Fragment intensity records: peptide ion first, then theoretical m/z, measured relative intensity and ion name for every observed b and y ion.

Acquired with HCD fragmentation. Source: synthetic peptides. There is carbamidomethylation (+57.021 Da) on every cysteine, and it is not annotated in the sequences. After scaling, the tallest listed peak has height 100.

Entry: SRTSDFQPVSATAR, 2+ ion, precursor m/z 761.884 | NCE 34
ion 175.119: 47 y1
ion 244.140: 13 b2
ion 246.156: 7 y2
ion 345.188: 2 b3
ion 347.204: 6 y3
ion 411.691: 7 b7^2
ion 418.241: 4 y4
ion 432.220: 4 b4
ion 460.217: 7 b8^2
ion 505.273: 14 y5
ion 547.247: 100 b5
ion 604.341: 4 y6
ion 639.310: 3 b12^2
ion 694.315: 11 b6
ion 701.394: 74 y7
ion 718.368: 5 y13^2
ion 822.374: 48 b7
ion 829.453: 17 y8
ion 976.521: 84 y9
ion 1018.495: 12 b9
ion 1091.548: 9 y10
ion 1105.527: 6 b10
ion 1176.564: 8 b11
ion 1178.580: 13 y11
ion 1277.612: 4 b12
ion 1279.628: 25 y12
ion 1348.649: 7 b13

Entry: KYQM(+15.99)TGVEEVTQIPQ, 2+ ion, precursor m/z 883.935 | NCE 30
ion 147.076: 12 y1
ion 244.129: 100 y2
ion 357.213: 4 y3
ion 477.223: 1 b8^2
ion 541.745: 4 b9^2
ion 591.279: 1 b10^2
ion 641.803: 3 b11^2
ion 668.307: 1 b5
ion 762.374: 2 b13^2
ion 824.397: 4 b7
ion 953.440: 3 b8
ion 1082.482: 5 b9
ion 1181.551: 4 b10
ion 1282.598: 2 b11
ion 1347.646: 1 y12
ion 1410.657: 4 b12
ion 1523.741: 7 b13

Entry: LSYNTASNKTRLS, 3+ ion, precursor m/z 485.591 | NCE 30
ion 106.050: 5 y1
ion 201.123: 18 b2
ion 359.714: 2 y6^2
ion 375.235: 3 y3
ion 403.230: 3 y7^2
ion 438.749: 6 y8^2
ion 476.283: 8 y4
ion 489.272: 21 y9^2
ion 546.294: 36 y10^2
ion 604.378: 5 y5
ion 618.820: 7 b11^2
ion 627.826: 72 y11^2
ion 671.341: 100 y12^2
ion 718.421: 5 y6
ion 805.453: 17 y7
ion 876.490: 13 y8
ion 977.537: 9 y9
ion 1091.580: 5 y10

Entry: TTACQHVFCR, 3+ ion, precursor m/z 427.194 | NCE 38
ion 175.119: 40 y1
ion 203.103: 14 b2
ion 335.150: 23 y2
ion 350.148: 1 b6^2
ion 359.676: 31 y5^2
ion 423.706: 1 y6^2
ion 482.218: 100 y3
ion 503.721: 13 y7^2
ion 539.240: 7 y8^2
ion 581.286: 96 y4
ion 718.345: 71 y5
ion 846.404: 24 y6
ion 1006.435: 8 y7

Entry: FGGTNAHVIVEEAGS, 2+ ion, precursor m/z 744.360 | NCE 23
ion 106.050: 5 y1
ion 163.071: 13 y2
ion 205.097: 2 b2
ion 234.108: 17 y3
ion 262.119: 1 b3
ion 363.151: 16 y4
ion 449.233: 3 b9^2
ion 477.209: 1 b5
ion 492.194: 18 y5
ion 498.767: 5 b10^2
ion 548.246: 2 b6
ion 563.280: 21 y11^2
ion 591.262: 11 y6
ion 613.804: 18 y12^2
ion 627.809: 100 b12^2
ion 642.315: 6 y13^2
ion 663.328: 83 b13^2
ion 685.305: 5 b7
ion 691.839: 47 b14^2
ion 704.346: 4 y7
ion 784.374: 17 b8
ion 897.458: 32 b9
ion 940.473: 1 y9
ion 996.526: 45 b10
ion 1011.511: 1 y10
ion 1125.569: 29 b11
ion 1254.611: 29 b12
ion 1325.648: 11 b13

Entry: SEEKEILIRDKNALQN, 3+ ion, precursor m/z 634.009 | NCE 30
ion 133.061: 76 y1
ion 217.082: 71 b2
ion 261.119: 59 y2
ion 346.124: 18 b3
ion 474.219: 6 b4
ion 549.811: 6 b9^2
ion 603.262: 24 b5
ion 607.325: 12 b10^2
ion 649.383: 12 y11^2
ion 671.372: 12 b11^2
ion 713.904: 35 y12^2
ion 716.346: 18 b6
ion 728.394: 18 b12^2
ion 763.912: 53 b13^2
ion 777.952: 29 y13^2
ion 820.454: 100 b14^2
ion 829.430: 18 b7
ion 842.473: 47 y14^2
ion 884.484: 29 b15^2

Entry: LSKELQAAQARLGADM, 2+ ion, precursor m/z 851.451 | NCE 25
ion 458.261: 50 b4
ion 571.345: 50 b5
ion 662.329: 25 y6
ion 699.404: 25 b6
ion 719.412: 50 b14^2
ion 733.366: 50 y7
ion 751.393: 100 y14^2
ion 770.441: 50 b7
ion 776.926: 100 b15^2
ion 861.425: 50 y8
ion 932.462: 75 y9
ion 1003.499: 100 y10
ion 1131.557: 75 y11
ion 1244.642: 50 y12
ion 1373.684: 50 y13

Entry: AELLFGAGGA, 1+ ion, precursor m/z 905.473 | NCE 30
ion 147.076: 5 y2
ion 201.087: 33 b2
ion 204.098: 10 y3
ion 275.135: 6 y4
ion 314.171: 100 b3
ion 332.156: 13 y5
ion 427.255: 24 b4
ion 479.225: 35 y6
ion 574.324: 7 b5
ion 592.309: 6 y7
ion 631.345: 6 b6
ion 702.382: 5 b7
ion 705.393: 2 y8
ion 759.404: 3 b8

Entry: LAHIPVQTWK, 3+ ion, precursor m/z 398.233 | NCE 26
ion 147.113: 25 y1
ion 185.128: 2 b2
ion 217.624: 3 y3^2
ion 218.139: 3 b4^2
ion 266.666: 37 b5^2
ion 281.653: 4 y4^2
ion 316.200: 5 b6^2
ion 322.187: 100 b3
ion 333.192: 30 y2
ion 379.713: 16 y6^2
ion 434.240: 57 y3
ion 435.271: 71 b4
ion 504.785: 2 y8^2
ion 532.324: 52 b5
ion 540.303: 9 y9^2
ion 562.298: 61 y4
ion 631.393: 23 b6
ion 661.367: 10 y5
ion 758.420: 22 y6
ion 871.504: 5 y7

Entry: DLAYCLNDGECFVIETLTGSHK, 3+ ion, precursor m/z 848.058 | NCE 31
ion 147.113: 8 y1
ion 229.118: 100 b2
ion 284.172: 7 y2
ion 300.155: 83 b3
ion 428.225: 8 y4
ion 529.273: 26 y5
ion 642.357: 5 y6
ion 696.353: 5 y12^2
ion 743.405: 38 y7
ion 789.385: 15 y14^2
ion 872.447: 69 y8
ion 903.920: 24 y16^2
ion 960.462: 10 y17^2
ion 985.531: 87 y9
ion 1040.477: 41 y18^2
ion 1084.600: 38 y10
ion 1122.009: 9 y19^2
ion 1231.668: 17 y11
ion 1391.699: 24 y12
ion 1692.790: 9 y15

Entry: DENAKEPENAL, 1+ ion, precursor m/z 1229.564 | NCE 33
ion 245.077: 13 b2
ion 317.182: 2 y3
ion 359.120: 40 b3
ion 430.157: 43 b4
ion 543.277: 32 y5
ion 558.252: 10 b5
ion 672.320: 5 y6
ion 687.294: 100 b6
ion 784.347: 5 b7
ion 800.415: 11 y7
ion 871.452: 3 y8
ion 913.390: 4 b8
ion 1027.433: 4 b9
ion 1098.470: 4 b10

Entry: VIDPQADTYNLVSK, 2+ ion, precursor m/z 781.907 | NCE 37
ion 147.113: 25 y1
ion 213.160: 55 b2
ion 234.145: 100 y2
ion 328.187: 29 b3
ion 333.213: 41 y3
ion 446.297: 26 y4
ion 560.340: 36 y5
ion 618.317: 30 y11^2
ion 723.404: 30 y6
ion 824.451: 41 y7
ion 939.478: 53 y8
ion 1010.515: 91 y9
ion 1117.516: 6 b10
ion 1138.574: 26 y10
ion 1235.627: 43 y11
ion 1350.654: 12 y12

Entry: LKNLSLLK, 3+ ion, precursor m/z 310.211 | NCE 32
ion 147.113: 100 y1
ion 242.186: 25 b2
ion 260.197: 62 y2
ion 356.229: 32 b3
ion 373.281: 17 y3
ion 460.313: 20 y4
ion 556.345: 5 b5
ion 573.397: 5 y5
ion 687.440: 4 y6

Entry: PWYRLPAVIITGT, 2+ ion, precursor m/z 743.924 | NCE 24
ion 120.066: 4 y1
ion 278.135: 20 y3
ion 391.219: 18 y4
ion 492.277: 31 b8^2
ion 504.303: 12 y5
ion 548.819: 100 b9^2
ion 605.361: 51 b10^2
ion 655.885: 48 b11^2
ion 684.395: 15 b12^2
ion 716.388: 13 b5
ion 884.478: 5 b7
ion 983.546: 41 b8
ion 1096.630: 65 b9
ion 1203.710: 5 y11
ion 1209.714: 44 b10